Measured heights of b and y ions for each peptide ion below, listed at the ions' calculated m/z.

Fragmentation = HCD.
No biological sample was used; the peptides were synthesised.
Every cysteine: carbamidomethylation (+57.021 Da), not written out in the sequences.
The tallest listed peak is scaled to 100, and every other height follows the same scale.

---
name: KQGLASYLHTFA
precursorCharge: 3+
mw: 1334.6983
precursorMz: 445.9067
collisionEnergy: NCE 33
peaks:
  237.123: 78  # y2
  257.161: 48  # b2
  314.182: 27  # b3
  376.192: 11  # y6++
  427.266: 100  # b4
  475.230: 35  # y4
  498.303: 59  # b5
  499.775: 29  # b9++
  550.298: 34  # b10++
  585.336: 33  # b6
  861.483: 31  # b8

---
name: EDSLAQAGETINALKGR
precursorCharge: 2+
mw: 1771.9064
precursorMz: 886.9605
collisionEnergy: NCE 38
peaks:
  175.119: 12  # y1
  232.140: 24  # y2
  245.077: 23  # b2
  332.109: 43  # b3
  360.235: 21  # y3
  436.769: 1  # y8++
  445.193: 6  # b4
  473.319: 12  # y4
  516.230: 8  # b5
  529.801: 1  # y10++
  544.357: 13  # y5
  644.289: 2  # b6
  658.399: 25  # y6
  664.868: 2  # y13++
  715.326: 1  # b7
  771.484: 18  # y7
  872.531: 40  # y8
  1001.574: 17  # y9
  1058.595: 100  # y10
  1129.632: 95  # y11
  1257.691: 46  # y12
  1328.728: 35  # y13
  1441.812: 2  # y14

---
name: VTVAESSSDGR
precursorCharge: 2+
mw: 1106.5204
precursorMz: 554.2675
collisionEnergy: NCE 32
peaks:
  175.119: 1  # y1
  201.123: 37  # b2
  232.140: 22  # y2
  261.119: 1  # y5++
  300.192: 6  # b3
  347.167: 2  # y3
  369.157: 1  # y7++
  371.229: 5  # b4
  404.675: 1  # y8++
  434.199: 7  # y4
  454.209: 3  # y9++
  500.271: 1  # b5
  504.733: 1  # y10++
  521.231: 17  # y5
  587.304: 1  # b6
  608.263: 53  # y6
  737.306: 58  # y7
  808.343: 100  # y8
  907.412: 54  # y9
  1008.459: 11  # y10

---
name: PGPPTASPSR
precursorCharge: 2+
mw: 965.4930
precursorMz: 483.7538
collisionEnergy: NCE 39
peaks:
  155.081: 41  # b2
  175.119: 17  # y1
  252.134: 5  # b3
  349.187: 4  # b4
  358.190: 44  # y7++
  359.204: 6  # y3
  406.717: 66  # y8++
  446.236: 10  # y4
  517.273: 18  # y5
  618.321: 26  # y6
  715.373: 100  # y7
  812.426: 7  # y8
  869.448: 34  # y9

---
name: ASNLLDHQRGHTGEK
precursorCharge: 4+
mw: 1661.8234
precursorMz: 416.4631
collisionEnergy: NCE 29
peaks:
  147.113: 36  # y1
  159.076: 30  # b2
  333.177: 7  # y3
  350.513: 8  # y9+++
  388.855: 12  # y10+++
  392.707: 8  # y7++
  410.543: 11  # b11+++
  426.550: 11  # y11+++
  434.225: 12  # y4
  444.225: 5  # b12+++
  456.736: 15  # y8++
  464.244: 30  # y12+++
  502.259: 24  # y13+++
  525.265: 60  # y9++
  531.269: 30  # y14+++
  582.779: 65  # y10++
  628.305: 7  # y6
  639.321: 100  # y11++
  695.863: 42  # y12++
  752.884: 5  # y13++
  758.866: 9  # b14++

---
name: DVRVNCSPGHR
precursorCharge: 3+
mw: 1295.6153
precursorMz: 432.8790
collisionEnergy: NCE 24
peaks:
  156.593: 1  # y2++
  175.119: 5  # y1
  215.103: 3  # b2
  233.630: 23  # y4++
  235.640: 1  # b4++
  277.146: 2  # y5++
  292.661: 5  # b5++
  312.178: 2  # y2
  357.161: 2  # y6++
  369.199: 11  # y3
  371.204: 1  # b3
  372.677: 13  # b6++
  414.182: 1  # y7++
  416.193: 2  # b7++
  463.717: 1  # y8++
  464.719: 1  # b8++
  466.252: 100  # y4
  470.272: 3  # b4
  541.767: 8  # y9++
  553.284: 10  # y5
  561.759: 1  # b10++
  584.315: 16  # b5
  591.301: 1  # y10++
  713.315: 2  # y6
  744.346: 11  # b6
  827.358: 1  # y7
  831.378: 8  # b7
  985.452: 1  # b9

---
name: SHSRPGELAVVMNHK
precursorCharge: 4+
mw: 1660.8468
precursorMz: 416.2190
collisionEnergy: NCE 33
peaks:
  147.113: 26  # y1
  225.098: 30  # b2
  265.131: 5  # y4++
  284.172: 25  # y2
  314.665: 7  # y5++
  376.178: 44  # b7++
  398.215: 24  # y3
  399.718: 2  # y7++
  432.720: 88  # b8++
  460.235: 2  # b13+++
  468.231: 100  # b4
  468.238: 100  # b9++
  517.773: 13  # b10++
  529.255: 44  # y4
  622.306: 4  # b6
  628.324: 30  # y5
  727.392: 4  # y6
  751.348: 29  # b7
  864.432: 18  # b8
  935.469: 40  # b9
  1034.538: 5  # b10

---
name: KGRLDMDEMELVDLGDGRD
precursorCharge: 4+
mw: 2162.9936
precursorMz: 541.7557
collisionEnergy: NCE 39
peaks:
  134.045: 57  # y1
  186.124: 3  # b2
  290.146: 3  # y2
  347.167: 82  # y3
  408.705: 13  # b7++
  462.194: 21  # y4
  473.227: 42  # b8++
  473.232: 42  # b12+++
  519.216: 100  # y5
  538.747: 39  # b9++
  544.765: 7  # y10++
  570.336: 13  # b5
  603.268: 63  # b10++
  632.300: 53  # y6
  659.810: 24  # b11++
  660.300: 12  # y17+++
  701.376: 5  # b6
  747.327: 53  # y7
  816.403: 17  # b7
  846.395: 10  # y8
  945.446: 22  # b8
  1076.486: 12  # b9
  1205.529: 15  # b10

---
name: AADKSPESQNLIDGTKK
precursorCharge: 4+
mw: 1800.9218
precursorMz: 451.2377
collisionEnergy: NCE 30
peaks:
  143.081: 68  # b2
  147.113: 51  # y1
  274.656: 9  # y5++
  275.208: 16  # y2
  331.198: 12  # y6++
  433.277: 22  # y4
  457.714: 11  # b9++
  473.235: 8  # b5
  514.736: 24  # b10++
  548.304: 100  # y5
  552.306: 12  # y10++
  553.956: 12  # y15+++
  571.278: 9  # b11++
  661.388: 63  # y6
  665.354: 17  # y12++
  699.331: 14  # b7
  708.870: 16  # y13++
  774.472: 10  # y7
  888.515: 21  # y8
  914.421: 11  # b9
  1028.464: 8  # b10